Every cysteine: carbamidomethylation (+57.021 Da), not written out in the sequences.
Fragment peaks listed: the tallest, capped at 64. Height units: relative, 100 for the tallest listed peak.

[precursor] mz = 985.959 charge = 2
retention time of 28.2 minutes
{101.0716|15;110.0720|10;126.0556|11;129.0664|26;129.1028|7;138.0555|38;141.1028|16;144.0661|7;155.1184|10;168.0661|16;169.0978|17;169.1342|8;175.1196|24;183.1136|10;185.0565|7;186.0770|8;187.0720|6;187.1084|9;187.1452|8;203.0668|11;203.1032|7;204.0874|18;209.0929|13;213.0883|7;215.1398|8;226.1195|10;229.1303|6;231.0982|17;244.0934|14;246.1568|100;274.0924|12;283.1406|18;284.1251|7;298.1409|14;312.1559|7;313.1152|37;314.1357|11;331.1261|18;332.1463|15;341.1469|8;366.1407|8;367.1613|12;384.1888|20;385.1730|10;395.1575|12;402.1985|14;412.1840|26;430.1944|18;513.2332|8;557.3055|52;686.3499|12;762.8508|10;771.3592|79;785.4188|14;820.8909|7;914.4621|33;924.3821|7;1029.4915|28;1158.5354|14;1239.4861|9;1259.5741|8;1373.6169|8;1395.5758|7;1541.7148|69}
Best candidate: GADSVPANTEN(deam)EVEPVDAR (confident)
Modified residues: deamidation on N11 | Monoisotopic mass: 1969.8865 Da | Intensity explained: 71% | Bond coverage: 14 of 18 | Observed mass: 1969.903 Da | Order not fixed by the main ion series: G1-A2, P6-A7, P15-D17
Fragment assignments: [(101.0716, "a2"), (129.0664, "b2"), (141.1028, "internal PA-CO"), (169.0978, "internal PA"), (175.1196, "y1"), (185.0565, "internal DS-H2O"), (187.0720, "internal AD"), (187.1084, "internal SV"), (203.0668, "internal DS"), (203.1032, "internal TE-CO"), (213.0883, "internal TE-H2O"), (229.1303, "y2-NH3"), (231.0982, "internal TE"), (244.0934, "b3"), (246.1568, "y2"), (283.1406, "internal PAN"), (312.1559, "internal PVD"), (313.1152, "b4-H2O"), (331.1261, "b4"), (384.1888, "internal PANT"), (402.1985, "a5"), (412.1840, "b5-H2O"), (430.1944, "b5"), (513.2332, "internal PANTE"), (557.3055, "y5"), (686.3499, "y6"), (762.8508, "y14-NH3 2+"), (771.3592, "y14 2+"), (785.4188, "y7"), (820.8909, "y15 2+"), (914.4621, "y8"), (1029.4915, "y9"), (1158.5354, "y10"), (1259.5741, "y11"), (1373.6169, "y12"), (1541.7148, "y14")]

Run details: organism=Homo sapiens. The sample: material: cerebrospinal fluid; extract: strong anion exchange eluate, 0.8 M NaCl, chondroitinase ABC; method: Q Exactive, HCD. Peptides were fragmented with HCD.